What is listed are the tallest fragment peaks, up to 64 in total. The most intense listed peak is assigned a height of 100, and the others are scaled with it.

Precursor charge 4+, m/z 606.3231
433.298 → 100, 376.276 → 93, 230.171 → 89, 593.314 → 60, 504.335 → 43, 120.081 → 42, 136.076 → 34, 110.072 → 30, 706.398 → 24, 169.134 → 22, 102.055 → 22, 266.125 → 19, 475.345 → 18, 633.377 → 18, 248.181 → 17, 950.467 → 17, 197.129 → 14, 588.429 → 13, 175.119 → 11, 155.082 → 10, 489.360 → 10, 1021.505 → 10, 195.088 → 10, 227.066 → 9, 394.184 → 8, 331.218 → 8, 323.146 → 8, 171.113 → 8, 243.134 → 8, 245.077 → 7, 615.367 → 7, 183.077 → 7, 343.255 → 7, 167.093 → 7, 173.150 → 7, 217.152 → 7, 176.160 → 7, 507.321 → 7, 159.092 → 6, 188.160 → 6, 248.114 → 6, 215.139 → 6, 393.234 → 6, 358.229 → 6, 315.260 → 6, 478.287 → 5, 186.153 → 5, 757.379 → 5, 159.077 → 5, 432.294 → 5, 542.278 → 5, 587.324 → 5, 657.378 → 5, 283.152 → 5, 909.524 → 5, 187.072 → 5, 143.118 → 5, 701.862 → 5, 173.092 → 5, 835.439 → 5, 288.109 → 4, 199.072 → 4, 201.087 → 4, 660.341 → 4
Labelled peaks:
* 102.055 = E immonium
* 110.072 = H immonium
* 120.081 = F immonium
* 136.076 = Y immonium
* 143.118 = int(AV-CO)
* 159.077 = int(DA-CO)
* 167.093 = int(GH-CO)
* 171.113 = int(AV)
* 173.092 = int(EA-CO)
* 183.077 = int(EA-H2O)
* 187.072 = int(DA)
* 195.088 = int(GH)
* 201.087 = int(EA)
* 215.139 = int(LE-CO)
* 217.152 = y2++
* 227.066 = int(ED-H2O)
* 230.171 = intact tag
* 243.134 = int(LE)
* 245.077 = int(ED)
* 266.125 = int(HQ)
* 323.146 = int(GHQ)
* 331.218 = b1
* 376.276 = y1
* 394.184 = int(AGHQ)
* 433.298 = y2
* 478.287 = b2
* 504.335 = y3
* 593.314 = b3
* 615.367 = y4-H2O
* 633.377 = y4
* 706.398 = b4
* 757.379 = b12++
* 835.439 = b5
* 909.524 = y6
* 950.467 = b6
* 1021.505 = b7
First choice: [TMT6plex]-TFDLEDAVAGHQYLEAGK[TMT6plex]
Probability: 99%
Could also be: nothing close
Modifications: a TMT 6/10/11-plex tag on the N-terminus and a TMT 6/10/11-plex tag on K18
Chemical formula: C103[13C]8H170N24[15N]2O34
Intensity explained: 77%
Bonds covered: 12 of 17
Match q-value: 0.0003

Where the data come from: Species sampled: Emiliania huxleyi. Proteins were proteolysed with trypsin. Instrument and fragmentation method: Q Exactive HF, HCD.